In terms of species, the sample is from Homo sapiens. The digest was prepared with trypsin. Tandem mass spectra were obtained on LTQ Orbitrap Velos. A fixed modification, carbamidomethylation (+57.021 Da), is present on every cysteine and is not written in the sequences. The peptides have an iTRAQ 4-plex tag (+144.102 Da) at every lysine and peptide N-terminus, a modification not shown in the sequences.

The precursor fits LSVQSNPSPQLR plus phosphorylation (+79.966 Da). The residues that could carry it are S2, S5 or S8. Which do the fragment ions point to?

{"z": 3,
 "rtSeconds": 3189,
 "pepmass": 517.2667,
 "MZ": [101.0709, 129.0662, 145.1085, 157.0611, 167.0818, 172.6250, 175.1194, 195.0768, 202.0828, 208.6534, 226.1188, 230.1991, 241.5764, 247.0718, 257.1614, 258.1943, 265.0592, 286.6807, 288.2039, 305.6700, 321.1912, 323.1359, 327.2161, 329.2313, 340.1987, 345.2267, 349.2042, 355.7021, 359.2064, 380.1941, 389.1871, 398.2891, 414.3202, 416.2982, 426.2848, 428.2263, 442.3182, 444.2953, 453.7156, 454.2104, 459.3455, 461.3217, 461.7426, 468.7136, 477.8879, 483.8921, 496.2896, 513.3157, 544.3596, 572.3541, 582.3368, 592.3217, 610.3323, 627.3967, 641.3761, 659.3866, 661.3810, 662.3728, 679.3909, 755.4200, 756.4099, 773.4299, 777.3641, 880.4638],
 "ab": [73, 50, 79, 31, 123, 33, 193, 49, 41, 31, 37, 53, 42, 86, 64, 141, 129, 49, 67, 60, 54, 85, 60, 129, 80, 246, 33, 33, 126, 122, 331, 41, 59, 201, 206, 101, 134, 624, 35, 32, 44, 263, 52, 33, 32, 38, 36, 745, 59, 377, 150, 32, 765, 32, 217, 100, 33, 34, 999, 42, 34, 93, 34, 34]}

What is seen for y6²⁺ at 389.1871, b5 at 659.3866 and b6 at 773.4299 fits S8 and does not fit S5. y6²⁺ at 389.1871, b3 at 444.2953 and b4 at 572.3541: consistent with S8, not with S2. LSVQSNPS[+79.9663]PQLR, modified at S8.

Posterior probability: 99%
Peak assignments:
* 101.0709 = imm. Q
* 145.1085 = tag ion
* 175.1194 = y1
* 202.0828 = internal SN
* 226.1188 = internal PQ
* 230.1991 = a1
* 257.1614 = y4²⁺
* 258.1943 = b1
* 265.0592 = internal PS[+79.9663]
* 288.2039 = y2
* 327.2161 = b2-H2O
* 340.1987 = y6-H3PO4²⁺
* 345.2267 = b2
* 389.1871 = y6²⁺
* 416.2982 = a3
* 426.2848 = b3-H2O
* 444.2953 = b3
* 496.2896 = y4-NH3
* 513.3157 = y4
* 544.3596 = a4
* 572.3541 = b4
* 582.3368 = y5-H3PO4
* 641.3761 = b5-H2O
* 659.3866 = b5
* 679.3909 = y6-H3PO4
* 755.4200 = b6-H2O
* 756.4099 = b6-NH3
* 773.4299 = b6
* 777.3641 = y6
* 880.4638 = y8-H3PO4